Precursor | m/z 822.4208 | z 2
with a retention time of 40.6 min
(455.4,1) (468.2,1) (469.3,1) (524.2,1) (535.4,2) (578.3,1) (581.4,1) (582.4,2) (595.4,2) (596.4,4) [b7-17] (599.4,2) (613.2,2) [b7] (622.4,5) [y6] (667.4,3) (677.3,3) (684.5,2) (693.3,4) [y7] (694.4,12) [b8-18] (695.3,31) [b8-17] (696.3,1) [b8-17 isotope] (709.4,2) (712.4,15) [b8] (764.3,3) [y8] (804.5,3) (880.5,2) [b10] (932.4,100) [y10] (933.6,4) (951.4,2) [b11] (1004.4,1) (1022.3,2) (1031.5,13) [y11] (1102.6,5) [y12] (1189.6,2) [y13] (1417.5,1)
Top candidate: ILGGNSAVPAAASSDASR
Estimated probability: 99%
Modifications: none; Elemental formula: C67H114N22O26; Calculated mass: 1642.8275 Da; Precursor mass error: -0.3 ppm; From protein: Major ampullate spidroin 1D variant 1 (MaSp1D1, A0A8X6QZ34); Position in protein: 1160-1177; Taxon: Nephila pilipes; Precursor neutral mass: 1642.827 Da

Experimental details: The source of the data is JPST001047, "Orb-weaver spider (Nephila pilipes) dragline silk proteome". Source species: Nephila pilipes. Experimental condition: material: dragline silk. For digestion, trypsin was used. These spectra were measured on LTQ Orbitrap. Expect fragment mass errors of up to 0.5 m/z.